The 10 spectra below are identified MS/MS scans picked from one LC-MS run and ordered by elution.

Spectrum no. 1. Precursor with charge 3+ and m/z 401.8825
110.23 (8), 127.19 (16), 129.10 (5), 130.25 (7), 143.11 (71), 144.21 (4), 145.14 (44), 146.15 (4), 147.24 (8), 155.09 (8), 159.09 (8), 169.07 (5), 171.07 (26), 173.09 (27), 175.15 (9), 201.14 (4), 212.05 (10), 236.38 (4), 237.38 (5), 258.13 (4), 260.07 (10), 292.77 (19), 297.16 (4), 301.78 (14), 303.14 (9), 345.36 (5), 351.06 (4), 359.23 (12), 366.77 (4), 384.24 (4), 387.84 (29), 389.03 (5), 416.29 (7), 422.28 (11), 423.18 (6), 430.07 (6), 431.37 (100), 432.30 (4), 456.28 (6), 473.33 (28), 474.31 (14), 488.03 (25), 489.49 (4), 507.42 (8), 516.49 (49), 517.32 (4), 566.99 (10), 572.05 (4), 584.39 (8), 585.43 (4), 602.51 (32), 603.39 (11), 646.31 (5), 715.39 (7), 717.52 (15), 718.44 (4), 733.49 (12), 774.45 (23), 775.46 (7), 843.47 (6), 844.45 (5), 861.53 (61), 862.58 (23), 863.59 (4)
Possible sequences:
#1 ATGLSGDEGLRK (near certain, 99%)
Monoisotopic mass: 1202.6255 Da; Intensity explained: 63%; Backbone bonds with an ion: 11 of 11; Neutral mass: 1202.626 Da; Residues whose order the peaks leave open: none
Explained peaks:
110.23 8 unknown
127.19 16 unknown
129.10 5 unknown
130.25 7 unknown
143.11 71 unknown
144.21 4 unknown
145.14 44 a2+
146.15 4 unknown
147.24 8 y1+
155.09 8 unknown
159.09 8 unknown
169.07 5 unknown
171.07 26 unknown
173.09 27 b2+
175.15 9 unknown
201.14 4 unknown
212.05 10 b3-H2O+
236.38 4 unknown
237.38 5 unknown
258.13 4 unknown
260.07 10 unknown
292.77 19 unknown
297.16 4 unknown
301.78 14 b7++ or y5++
303.14 9 y2+
345.36 5 unknown
351.06 4 unknown
359.23 12 y6++
366.77 4 unknown
384.24 4 unknown
387.84 29 y7++
389.03 5 unknown
416.29 7 y3+
422.28 11 y8-H2O++
423.18 6 unknown
430.07 6 unknown
431.37 100 y8++
432.30 4 unknown
456.28 6 unknown
473.33 28 y4+
474.31 14 unknown
488.03 25 y9++
489.49 4 unknown
507.42 8 y10-H2O++
516.49 49 y10++
517.32 4 unknown
566.99 10 y11++
572.05 4 unknown
584.39 8 unknown
585.43 4 unknown
602.51 32 y5+
603.39 11 y5+ isotope
646.31 5 unknown
715.39 7 unknown
717.52 15 y6+
718.44 4 y6+ isotope
733.49 12 unknown
774.45 23 y7+
775.46 7 y7+ isotope
843.47 6 unknown
844.45 5 unknown
861.53 61 y8+
862.58 23 y8+ isotope
863.59 4 unknown

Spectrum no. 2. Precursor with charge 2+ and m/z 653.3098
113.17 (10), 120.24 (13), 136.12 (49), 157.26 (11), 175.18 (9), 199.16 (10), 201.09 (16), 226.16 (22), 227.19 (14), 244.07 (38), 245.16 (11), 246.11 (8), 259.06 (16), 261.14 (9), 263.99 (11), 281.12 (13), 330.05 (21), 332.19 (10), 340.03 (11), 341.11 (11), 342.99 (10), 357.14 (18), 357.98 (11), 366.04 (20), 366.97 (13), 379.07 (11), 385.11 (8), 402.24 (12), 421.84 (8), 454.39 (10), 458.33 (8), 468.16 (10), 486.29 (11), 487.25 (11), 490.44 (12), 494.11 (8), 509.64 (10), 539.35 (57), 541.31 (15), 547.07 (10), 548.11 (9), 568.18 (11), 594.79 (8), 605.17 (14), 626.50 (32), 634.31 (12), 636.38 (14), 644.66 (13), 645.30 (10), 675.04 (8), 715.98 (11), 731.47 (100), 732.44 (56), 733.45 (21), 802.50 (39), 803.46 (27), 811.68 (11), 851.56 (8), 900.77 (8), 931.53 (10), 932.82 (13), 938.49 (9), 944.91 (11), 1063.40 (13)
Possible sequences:
#1 ENMEAPGITSTR (near certain, 99%)
Monoisotopic mass: 1304.6031 Da; Intensity explained: 31%; Backbone bonds with an ion: 6 of 11; Neutral mass: 1304.605 Da; Residues whose order the peaks leave open: E1-N2, G7-T11
Explained peaks:
113.17 10 unknown
120.24 13 unknown
136.12 49 unknown
157.26 11 unknown
175.18 9 y1+
199.16 10 unknown
201.09 16 unknown
226.16 22 b2-H2O+
227.19 14 unknown
244.07 38 b2+
245.16 11 unknown
246.11 8 unknown
259.06 16 unknown
261.14 9 unknown
263.99 11 unknown
281.12 13 unknown
330.05 21 unknown
332.19 10 unknown
340.03 11 unknown
341.11 11 unknown
342.99 10 unknown
357.14 18 b3-H2O+
357.98 11 unknown
366.04 20 unknown
366.97 13 unknown
379.07 11 unknown
385.11 8 unknown
402.24 12 unknown
421.84 8 unknown
454.39 10 unknown
458.33 8 unknown
468.16 10 unknown
486.29 11 b4-H2O+
487.25 11 unknown
490.44 12 unknown
494.11 8 unknown
509.64 10 unknown
539.35 57 unknown
541.31 15 unknown
547.07 10 unknown
548.11 9 unknown
568.18 11 unknown
594.79 8 unknown
605.17 14 unknown
626.50 32 unknown
634.31 12 y6+
636.38 14 unknown
644.66 13 precursor-H2O++
645.30 10 unknown
675.04 8 unknown
715.98 11 unknown
731.47 100 y7+
732.44 56 y7+ isotope
733.45 21 unknown
802.50 39 y8+
803.46 27 unknown
811.68 11 unknown
851.56 8 unknown
900.77 8 unknown
931.53 10 y9+
932.82 13 unknown
938.49 9 unknown
944.91 11 unknown
1063.40 13 unknown

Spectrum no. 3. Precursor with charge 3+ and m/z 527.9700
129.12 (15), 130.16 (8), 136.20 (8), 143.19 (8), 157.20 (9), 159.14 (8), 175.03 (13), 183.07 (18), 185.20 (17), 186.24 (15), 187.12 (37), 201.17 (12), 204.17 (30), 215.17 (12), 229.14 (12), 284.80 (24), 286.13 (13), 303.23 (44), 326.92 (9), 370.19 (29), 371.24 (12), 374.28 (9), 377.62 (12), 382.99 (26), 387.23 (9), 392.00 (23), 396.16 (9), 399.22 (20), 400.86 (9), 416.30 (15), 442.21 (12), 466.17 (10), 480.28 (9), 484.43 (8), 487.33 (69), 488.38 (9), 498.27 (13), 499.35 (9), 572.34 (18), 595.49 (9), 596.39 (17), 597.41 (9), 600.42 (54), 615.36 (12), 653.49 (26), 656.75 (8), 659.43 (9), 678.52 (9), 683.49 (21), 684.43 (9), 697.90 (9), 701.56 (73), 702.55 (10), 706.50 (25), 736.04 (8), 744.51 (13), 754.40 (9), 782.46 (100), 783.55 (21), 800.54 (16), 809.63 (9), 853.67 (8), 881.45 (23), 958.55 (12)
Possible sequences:
#1 VRNPEGEVTIAIVGK (near certain, 99%)
Monoisotopic mass: 1580.8886 Da; Intensity explained: 51%; Backbone bonds with an ion: 9 of 14; Neutral mass: 1580.888 Da; Residues whose order the peaks leave open: V1-N3, P4-E5, G6-E7, G14-K15
Explained peaks:
129.12 15 unknown
130.16 8 unknown
136.20 8 unknown
143.19 8 y3-H2O++
157.20 9 unknown
159.14 8 unknown
175.03 13 unknown
183.07 18 unknown
185.20 17 unknown
186.24 15 unknown
187.12 37 y2-NH3+
201.17 12 unknown
204.17 30 y2+
215.17 12 unknown
229.14 12 unknown
284.80 24 unknown
286.13 13 unknown
303.23 44 y3+
326.92 9 unknown
370.19 29 b3+
371.24 12 unknown
374.28 9 unknown
377.62 12 unknown
382.99 26 unknown
387.23 9 unknown
392.00 23 b7++ or y8-H2O++
396.16 9 unknown
399.22 20 unknown
400.86 9 y8++
416.30 15 y4+
442.21 12 unknown
466.17 10 unknown
480.28 9 unknown
484.43 8 unknown
487.33 69 y5+
488.38 9 y5+ isotope
498.27 13 unknown
499.35 9 unknown
572.34 18 unknown
595.49 9 unknown
596.39 17 b5+
597.41 9 b5+ isotope
600.42 54 y6+
615.36 12 unknown
653.49 26 unknown
656.75 8 unknown
659.43 9 unknown
678.52 9 unknown
683.49 21 unknown
684.43 9 unknown
697.90 9 unknown
701.56 73 y7+
702.55 10 y7+ isotope
706.50 25 unknown
736.04 8 unknown
744.51 13 unknown
754.40 9 unknown
782.46 100 b7+
783.55 21 b7+ isotope
800.54 16 y8+
809.63 9 unknown
853.67 8 unknown
881.45 23 b8+
958.55 12 unknown

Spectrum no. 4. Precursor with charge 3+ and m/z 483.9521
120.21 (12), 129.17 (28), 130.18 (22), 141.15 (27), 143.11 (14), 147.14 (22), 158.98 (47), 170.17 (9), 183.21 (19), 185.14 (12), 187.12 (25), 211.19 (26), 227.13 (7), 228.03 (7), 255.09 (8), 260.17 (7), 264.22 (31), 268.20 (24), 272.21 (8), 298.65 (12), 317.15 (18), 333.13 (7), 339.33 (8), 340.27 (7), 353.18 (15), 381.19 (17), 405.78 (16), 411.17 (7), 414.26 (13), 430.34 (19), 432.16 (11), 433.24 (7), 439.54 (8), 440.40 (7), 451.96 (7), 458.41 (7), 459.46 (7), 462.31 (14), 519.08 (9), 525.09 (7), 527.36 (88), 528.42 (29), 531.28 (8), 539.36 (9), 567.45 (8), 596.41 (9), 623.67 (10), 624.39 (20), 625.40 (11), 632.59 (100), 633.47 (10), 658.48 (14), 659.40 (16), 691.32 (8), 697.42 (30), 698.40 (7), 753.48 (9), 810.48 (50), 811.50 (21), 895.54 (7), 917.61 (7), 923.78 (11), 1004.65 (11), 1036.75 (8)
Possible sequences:
#1 GEARPLEGLPLGIK (near certain, 99%)
Monoisotopic mass: 1448.8351 Da; Intensity explained: 54%; Backbone bonds with an ion: 10 of 13; Neutral mass: 1448.834 Da; Residues whose order the peaks leave open: G1-E2, A3-R4, P5-L6
Explained peaks:
120.21 12 unknown
129.17 28 y1-H2O+
130.18 22 unknown
141.15 27 unknown
143.11 14 unknown
147.14 22 y1+
158.98 47 a2+ or y3++
170.17 9 unknown
183.21 19 unknown
185.14 12 unknown
187.12 25 b2+
211.19 26 unknown
227.13 7 unknown
228.03 7 unknown
255.09 8 unknown
260.17 7 y2+
264.22 31 y5++
268.20 24 unknown
272.21 8 unknown
298.65 12 unknown
317.15 18 y3+
333.13 7 unknown
339.33 8 unknown
340.27 7 unknown
353.18 15 unknown
381.19 17 unknown
405.78 16 b8++
411.17 7 unknown
414.26 13 b4+
430.34 19 y4+
432.16 11 unknown
433.24 7 unknown
439.54 8 unknown
440.40 7 unknown
451.96 7 unknown
458.41 7 unknown
459.46 7 unknown
462.31 14 b9++
519.08 9 y10++
525.09 7 unknown
527.36 88 y5+
528.42 29 y5+ isotope
531.28 8 unknown
539.36 9 unknown
567.45 8 b11++
596.41 9 unknown
623.67 10 unknown
624.39 20 b6+
625.40 11 unknown
632.59 100 y12++
633.47 10 unknown
658.48 14 unknown
659.40 16 unknown
691.32 8 unknown
697.42 30 unknown
698.40 7 unknown
753.48 9 b7+
810.48 50 b8+
811.50 21 b8+ isotope
895.54 7 unknown
917.61 7 unknown
923.78 11 unknown
1004.65 11 unknown
1036.75 8 y10+

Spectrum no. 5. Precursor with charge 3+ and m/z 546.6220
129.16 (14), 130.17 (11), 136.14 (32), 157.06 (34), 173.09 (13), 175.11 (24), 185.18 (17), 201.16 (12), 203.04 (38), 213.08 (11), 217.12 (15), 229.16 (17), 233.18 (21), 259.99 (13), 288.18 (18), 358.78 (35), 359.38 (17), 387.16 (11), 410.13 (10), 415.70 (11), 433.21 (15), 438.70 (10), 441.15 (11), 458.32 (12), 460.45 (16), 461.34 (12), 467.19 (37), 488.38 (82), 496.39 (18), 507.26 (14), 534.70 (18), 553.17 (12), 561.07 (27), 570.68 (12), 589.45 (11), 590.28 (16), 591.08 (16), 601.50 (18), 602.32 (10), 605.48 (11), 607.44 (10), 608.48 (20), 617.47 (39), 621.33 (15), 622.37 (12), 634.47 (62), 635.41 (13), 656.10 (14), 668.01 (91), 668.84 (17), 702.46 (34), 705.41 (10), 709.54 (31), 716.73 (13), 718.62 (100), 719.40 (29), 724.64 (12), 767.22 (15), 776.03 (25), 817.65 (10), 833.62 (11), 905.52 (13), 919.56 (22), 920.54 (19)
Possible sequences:
#1 SDTTLRFDTLEALR (near certain, 99%)
Monoisotopic mass: 1636.8420 Da; Intensity explained: 40%; Backbone bonds with an ion: 11 of 13; Neutral mass: 1636.844 Da; Residues whose order the peaks leave open: R6-D8
Explained peaks:
129.16 14 unknown
130.17 11 unknown
136.14 32 unknown
157.06 34 y1-H2O+
173.09 13 unknown
175.11 24 y1+
185.18 17 unknown
201.16 12 unknown
203.04 38 b2+
213.08 11 unknown
217.12 15 unknown
229.16 17 unknown
233.18 21 unknown
259.99 13 unknown
288.18 18 y2+
358.78 35 unknown
359.38 17 y3+
387.16 11 b4-H2O+
410.13 10 unknown
415.70 11 unknown
433.21 15 unknown
438.70 10 unknown
441.15 11 unknown
458.32 12 unknown
460.45 16 unknown
461.34 12 unknown
467.19 37 unknown
488.38 82 y4+
496.39 18 unknown
507.26 14 unknown
534.70 18 unknown
553.17 12 unknown
561.07 27 y9++
570.68 12 unknown
589.45 11 unknown
590.28 16 unknown
591.08 16 unknown
601.50 18 y5+
602.32 10 unknown
605.48 11 unknown
607.44 10 unknown
608.48 20 unknown
617.47 39 y10++
621.33 15 unknown
622.37 12 unknown
634.47 62 unknown
635.41 13 unknown
656.10 14 unknown
668.01 91 y11++
668.84 17 unknown
702.46 34 y6+
705.41 10 unknown
709.54 31 unknown
716.73 13 unknown
718.62 100 y12++
719.40 29 unknown
724.64 12 unknown
767.22 15 unknown
776.03 25 y13++
817.65 10 unknown
833.62 11 unknown
905.52 13 unknown
919.56 22 unknown
920.54 19 unknown

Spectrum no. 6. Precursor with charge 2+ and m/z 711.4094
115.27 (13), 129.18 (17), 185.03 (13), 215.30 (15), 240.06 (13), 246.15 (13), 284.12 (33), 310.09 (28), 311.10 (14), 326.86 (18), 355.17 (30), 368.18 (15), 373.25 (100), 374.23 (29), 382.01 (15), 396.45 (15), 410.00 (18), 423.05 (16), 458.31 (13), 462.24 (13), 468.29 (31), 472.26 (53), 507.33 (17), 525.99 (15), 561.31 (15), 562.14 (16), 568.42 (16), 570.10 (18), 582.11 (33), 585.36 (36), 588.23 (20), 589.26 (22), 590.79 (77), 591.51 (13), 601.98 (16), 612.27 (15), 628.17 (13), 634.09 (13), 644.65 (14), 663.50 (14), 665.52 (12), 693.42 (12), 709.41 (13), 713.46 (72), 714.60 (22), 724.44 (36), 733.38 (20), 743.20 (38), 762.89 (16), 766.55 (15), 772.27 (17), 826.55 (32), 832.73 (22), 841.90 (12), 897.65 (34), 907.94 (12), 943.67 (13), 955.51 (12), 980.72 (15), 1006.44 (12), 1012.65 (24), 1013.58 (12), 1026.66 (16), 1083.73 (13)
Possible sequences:
#1 AGLPADAIQLVPTR (near certain, 99%)
Monoisotopic mass: 1420.8038 Da; Intensity explained: 39%; Backbone bonds with an ion: 10 of 13; Neutral mass: 1420.804 Da; Residues whose order the peaks leave open: A1-G2, P12-R14
Explained peaks:
115.27 13 unknown
129.18 17 b2+
185.03 13 unknown
215.30 15 unknown
240.06 13 unknown
246.15 13 unknown
284.12 33 unknown
310.09 28 unknown
311.10 14 unknown
326.86 18 unknown
355.17 30 unknown
368.18 15 unknown
373.25 100 y3+
374.23 29 y3+ isotope
382.01 15 unknown
396.45 15 unknown
410.00 18 unknown
423.05 16 unknown
458.31 13 unknown
462.24 13 unknown
468.29 31 unknown
472.26 53 y4+
507.33 17 b6-H2O+
525.99 15 unknown
561.31 15 unknown
562.14 16 unknown
568.42 16 unknown
570.10 18 unknown
582.11 33 unknown
585.36 36 y5+
588.23 20 unknown
589.26 22 unknown
590.79 77 y11++
591.51 13 unknown
601.98 16 unknown
612.27 15 unknown
628.17 13 unknown
634.09 13 unknown
644.65 14 unknown
663.50 14 unknown
665.52 12 unknown
693.42 12 unknown
709.41 13 b8+
713.46 72 y6+
714.60 22 y6+ isotope
724.44 36 unknown
733.38 20 unknown
743.20 38 unknown
762.89 16 unknown
766.55 15 unknown
772.27 17 unknown
826.55 32 y7+
832.73 22 unknown
841.90 12 unknown
897.65 34 y8+
907.94 12 unknown
943.67 13 unknown
955.51 12 unknown
980.72 15 unknown
1006.44 12 unknown
1012.65 24 y9+
1013.58 12 y9+ isotope
1026.66 16 unknown
1083.73 13 y10+

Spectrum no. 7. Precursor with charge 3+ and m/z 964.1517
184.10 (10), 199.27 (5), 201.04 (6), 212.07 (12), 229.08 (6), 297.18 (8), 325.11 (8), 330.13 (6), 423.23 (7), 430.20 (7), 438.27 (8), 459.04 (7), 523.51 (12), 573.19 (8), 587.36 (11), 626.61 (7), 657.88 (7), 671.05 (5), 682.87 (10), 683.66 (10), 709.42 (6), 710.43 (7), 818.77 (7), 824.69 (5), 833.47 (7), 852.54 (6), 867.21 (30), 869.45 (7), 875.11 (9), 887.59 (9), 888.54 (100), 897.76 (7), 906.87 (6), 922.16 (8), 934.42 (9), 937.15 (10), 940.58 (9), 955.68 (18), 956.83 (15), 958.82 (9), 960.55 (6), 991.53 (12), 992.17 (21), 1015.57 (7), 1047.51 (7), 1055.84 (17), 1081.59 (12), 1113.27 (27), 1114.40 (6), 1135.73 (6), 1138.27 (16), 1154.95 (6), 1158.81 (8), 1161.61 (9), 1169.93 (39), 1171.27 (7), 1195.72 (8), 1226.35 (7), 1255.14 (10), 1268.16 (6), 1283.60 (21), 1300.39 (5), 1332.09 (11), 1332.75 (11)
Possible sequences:
#1 NNPGGLLDQAVM[+15.9949]VSDAFLDRGEIVSTR (near certain, 99%)
Monoisotopic mass: 2889.4291 Da; Intensity explained: 39%; Backbone bonds with an ion: 8 of 26; Neutral mass: 2889.433 Da; Residues whose order the peaks leave open: G5-L6, A10-E22, I23-R27
Explained peaks:
184.10 10 unknown
199.27 5 unknown
201.04 6 a2+
212.07 12 b2-NH3+
229.08 6 b2+
297.18 8 unknown
325.11 8 unknown
330.13 6 unknown
423.23 7 b5-NH3+
430.20 7 unknown
438.27 8 unknown
459.04 7 unknown
523.51 12 unknown
573.19 8 unknown
587.36 11 unknown
626.61 7 unknown
657.88 7 unknown
671.05 5 unknown
682.87 10 unknown
683.66 10 unknown
709.42 6 unknown
710.43 7 unknown
818.77 7 unknown
824.69 5 unknown
833.47 7 unknown
852.54 6 unknown
867.21 30 unknown
869.45 7 unknown
875.11 9 unknown
887.59 9 unknown
888.54 100 y25+++
897.76 7 unknown
906.87 6 unknown
922.16 8 unknown
934.42 9 unknown
937.15 10 unknown
940.58 9 unknown
955.68 18 unknown
956.83 15 unknown
958.82 9 unknown
960.55 6 unknown
991.53 12 y18++
992.17 21 unknown
1015.57 7 y9-NH3+
1047.51 7 unknown
1055.84 17 y19++
1081.59 12 unknown
1113.27 27 y20++
1114.40 6 unknown
1135.73 6 unknown
1138.27 16 unknown
1154.95 6 unknown
1158.81 8 b22++
1161.61 9 unknown
1169.93 39 y21++
1171.27 7 unknown
1195.72 8 unknown
1226.35 7 unknown
1255.14 10 y23++
1268.16 6 unknown
1283.60 21 y24++
1300.39 5 unknown
1332.09 11 y25++
1332.75 11 unknown

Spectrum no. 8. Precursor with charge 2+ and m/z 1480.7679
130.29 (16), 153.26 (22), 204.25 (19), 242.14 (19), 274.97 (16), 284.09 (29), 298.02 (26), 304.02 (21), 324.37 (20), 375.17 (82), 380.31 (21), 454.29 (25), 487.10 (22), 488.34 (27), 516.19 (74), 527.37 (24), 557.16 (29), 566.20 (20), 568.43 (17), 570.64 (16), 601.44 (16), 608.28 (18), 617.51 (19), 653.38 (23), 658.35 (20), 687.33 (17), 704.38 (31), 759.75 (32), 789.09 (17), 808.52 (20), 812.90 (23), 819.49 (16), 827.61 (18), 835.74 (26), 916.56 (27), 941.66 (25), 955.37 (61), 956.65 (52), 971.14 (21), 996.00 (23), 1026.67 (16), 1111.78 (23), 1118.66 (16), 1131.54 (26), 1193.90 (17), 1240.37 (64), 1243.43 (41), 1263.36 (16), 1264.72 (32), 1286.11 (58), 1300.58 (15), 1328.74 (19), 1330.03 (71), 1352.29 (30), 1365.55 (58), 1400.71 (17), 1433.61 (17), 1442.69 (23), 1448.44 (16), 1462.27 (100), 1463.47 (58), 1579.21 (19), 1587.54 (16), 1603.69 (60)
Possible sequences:
#1 SESFTVAILDVNVAGEPIYPVAEAIAER (very likely, 90%)
Monoisotopic mass: 2959.5179 Da; Intensity explained: 15%; Backbone bonds with an ion: 6 of 27; Neutral mass: 2959.521 Da; Residues whose order the peaks leave open: S1-E16, P17-I18, P20-V21, A22-A24, A26-R28
Explained peaks:
130.29 16 unknown
153.26 22 unknown
204.25 19 unknown
242.14 19 unknown
274.97 16 unknown
284.09 29 unknown
298.02 26 unknown
304.02 21 b3+ or y2+
324.37 20 unknown
375.17 82 y3+
380.31 21 unknown
454.29 25 unknown
487.10 22 unknown
488.34 27 y4+
516.19 74 unknown
527.37 24 unknown
557.16 29 unknown
566.20 20 unknown
568.43 17 unknown
570.64 16 unknown
601.44 16 unknown
608.28 18 unknown
617.51 19 unknown
653.38 23 unknown
658.35 20 unknown
687.33 17 unknown
704.38 31 b7-H2O+
759.75 32 y7+
789.09 17 unknown
808.52 20 unknown
812.90 23 unknown
819.49 16 unknown
827.61 18 unknown
835.74 26 unknown
916.56 27 unknown
941.66 25 unknown
955.37 61 y9+
956.65 52 unknown
971.14 21 unknown
996.00 23 unknown
1026.67 16 unknown
1111.78 23 unknown
1118.66 16 y10+
1131.54 26 unknown
1193.90 17 unknown
1240.37 64 unknown
1243.43 41 unknown
1263.36 16 unknown
1264.72 32 unknown
1286.11 58 unknown
1300.58 15 unknown
1328.74 19 y12+
1330.03 71 unknown
1352.29 30 unknown
1365.55 58 unknown
1400.71 17 unknown
1433.61 17 unknown
1442.69 23 unknown
1448.44 16 unknown
1462.27 100 unknown
1463.47 58 unknown
1579.21 19 unknown
1587.54 16 unknown
1603.69 60 unknown

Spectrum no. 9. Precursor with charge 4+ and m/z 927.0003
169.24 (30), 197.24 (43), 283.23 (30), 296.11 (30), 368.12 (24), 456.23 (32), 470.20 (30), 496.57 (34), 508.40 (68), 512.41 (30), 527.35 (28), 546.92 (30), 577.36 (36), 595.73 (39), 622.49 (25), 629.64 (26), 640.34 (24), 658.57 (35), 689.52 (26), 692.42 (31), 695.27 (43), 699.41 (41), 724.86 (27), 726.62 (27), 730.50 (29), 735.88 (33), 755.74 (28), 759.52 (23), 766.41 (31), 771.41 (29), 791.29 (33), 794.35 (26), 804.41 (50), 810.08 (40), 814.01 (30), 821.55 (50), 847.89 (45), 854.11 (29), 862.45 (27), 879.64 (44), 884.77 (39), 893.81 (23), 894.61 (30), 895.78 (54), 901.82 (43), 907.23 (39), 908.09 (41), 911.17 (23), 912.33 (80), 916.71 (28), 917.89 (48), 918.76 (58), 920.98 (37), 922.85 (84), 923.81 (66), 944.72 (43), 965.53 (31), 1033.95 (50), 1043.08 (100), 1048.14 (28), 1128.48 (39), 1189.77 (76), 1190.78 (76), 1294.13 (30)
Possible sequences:
#1 GATALLMPSFIEGYGLPVVEAAASGLPVVASDIPVHR (very likely, 90%)
Monoisotopic mass: 3703.9648 Da; Intensity explained: 22%; Backbone bonds with an ion: 9 of 36; Neutral mass: 3703.972 Da; Residues whose order the peaks leave open: G1-L6, M7-Y14, G15-L16, P17-V18, V19-A22, A23-L26, A30-I33, P34-R37
Explained peaks:
169.24 30 unknown
197.24 43 unknown
283.23 30 b4-H2O+
296.11 30 unknown
368.12 24 unknown
456.23 32 unknown
470.20 30 unknown
496.57 34 unknown
508.40 68 y4+
512.41 30 unknown
527.35 28 b6+
546.92 30 y10++
577.36 36 unknown
595.73 39 unknown
622.49 25 unknown
629.64 26 unknown
640.34 24 b7-H2O+
658.57 35 unknown
689.52 26 unknown
692.42 31 unknown
695.27 43 unknown
699.41 41 unknown
724.86 27 unknown
726.62 27 b14++
730.50 29 unknown
735.88 33 unknown
755.74 28 unknown
759.52 23 y15++
766.41 31 unknown
771.41 29 unknown
791.29 33 unknown
794.35 26 unknown
804.41 50 unknown
810.08 40 unknown
814.01 30 unknown
821.55 50 unknown
847.89 45 unknown
854.11 29 unknown
862.45 27 unknown
879.64 44 unknown
884.77 39 unknown
893.81 23 unknown
894.61 30 y8+
895.78 54 unknown
901.82 43 unknown
907.23 39 unknown
908.09 41 unknown
911.17 23 unknown
912.33 80 unknown
916.71 28 unknown
917.89 48 unknown
918.76 58 unknown
920.98 37 unknown
922.85 84 precursor-H2O++++
923.81 66 unknown
944.72 43 y19++
965.53 31 unknown
1033.95 50 unknown
1043.08 100 y21++
1048.14 28 unknown
1128.48 39 unknown
1189.77 76 y11+
1190.78 76 unknown
1294.13 30 unknown

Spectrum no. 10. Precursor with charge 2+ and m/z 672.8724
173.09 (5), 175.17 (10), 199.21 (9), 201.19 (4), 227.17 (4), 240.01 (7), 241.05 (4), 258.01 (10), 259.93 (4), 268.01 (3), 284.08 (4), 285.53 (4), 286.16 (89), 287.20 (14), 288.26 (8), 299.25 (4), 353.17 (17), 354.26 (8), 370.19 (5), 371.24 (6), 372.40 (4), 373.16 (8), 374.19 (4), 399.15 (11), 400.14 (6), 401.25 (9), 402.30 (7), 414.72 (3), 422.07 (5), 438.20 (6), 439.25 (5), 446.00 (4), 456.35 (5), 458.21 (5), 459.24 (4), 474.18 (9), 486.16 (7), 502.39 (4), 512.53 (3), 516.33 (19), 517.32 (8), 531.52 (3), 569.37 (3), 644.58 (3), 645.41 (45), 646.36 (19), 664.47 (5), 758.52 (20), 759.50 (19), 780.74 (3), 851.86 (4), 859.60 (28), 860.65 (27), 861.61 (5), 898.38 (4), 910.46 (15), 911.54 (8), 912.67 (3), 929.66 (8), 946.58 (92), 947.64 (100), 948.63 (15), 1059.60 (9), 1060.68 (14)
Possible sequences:
#1 GDLISTLEDLLR (near certain, 99%)
Monoisotopic mass: 1343.7296 Da; Intensity explained: 49%; Backbone bonds with an ion: 11 of 11; Neutral mass: 1343.730 Da; Residues whose order the peaks leave open: none
Explained peaks:
173.09 5 b2+
175.17 10 y1+
199.21 9 unknown
201.19 4 unknown
227.17 4 unknown
240.01 7 unknown
241.05 4 unknown
258.01 10 unknown
259.93 4 unknown
268.01 3 unknown
284.08 4 unknown
285.53 4 unknown
286.16 89 b3+
287.20 14 unknown
288.26 8 y2+
299.25 4 unknown
353.17 17 unknown
354.26 8 unknown
370.19 5 unknown
371.24 6 a4+
372.40 4 unknown
373.16 8 unknown
374.19 4 unknown
399.15 11 b4+
400.14 6 unknown
401.25 9 y3+
402.30 7 unknown
414.72 3 unknown
422.07 5 unknown
438.20 6 unknown
439.25 5 unknown
446.00 4 unknown
456.35 5 unknown
458.21 5 a5+
459.24 4 unknown
474.18 9 unknown
486.16 7 b5+
502.39 4 unknown
512.53 3 unknown
516.33 19 y4+
517.32 8 y4+ isotope
531.52 3 unknown
569.37 3 b6-H2O+
644.58 3 y11++
645.41 45 y5+
646.36 19 y5+ isotope
664.47 5 unknown
758.52 20 y6+
759.50 19 unknown
780.74 3 unknown
851.86 4 unknown
859.60 28 y7+
860.65 27 unknown
861.61 5 unknown
898.38 4 unknown
910.46 15 unknown
911.54 8 unknown
912.67 3 unknown
929.66 8 unknown
946.58 92 y8+
947.64 100 unknown
948.63 15 unknown
1059.60 9 y9+
1060.68 14 unknown

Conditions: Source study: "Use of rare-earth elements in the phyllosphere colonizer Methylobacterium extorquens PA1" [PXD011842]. The sample originates from Methylorubrum extorquens PA1. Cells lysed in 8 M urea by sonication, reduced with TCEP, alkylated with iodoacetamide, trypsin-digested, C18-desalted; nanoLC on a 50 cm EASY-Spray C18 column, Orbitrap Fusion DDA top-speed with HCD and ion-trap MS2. Sample conditions: strain: PA1; material: bacterial cells. Proteins were cut into peptides with trypsin. Acquisition details: instrument Orbitrap Fusion, fragmentation HCD. Fragments were measured at unit resolution, so match them within 0.5 m/z.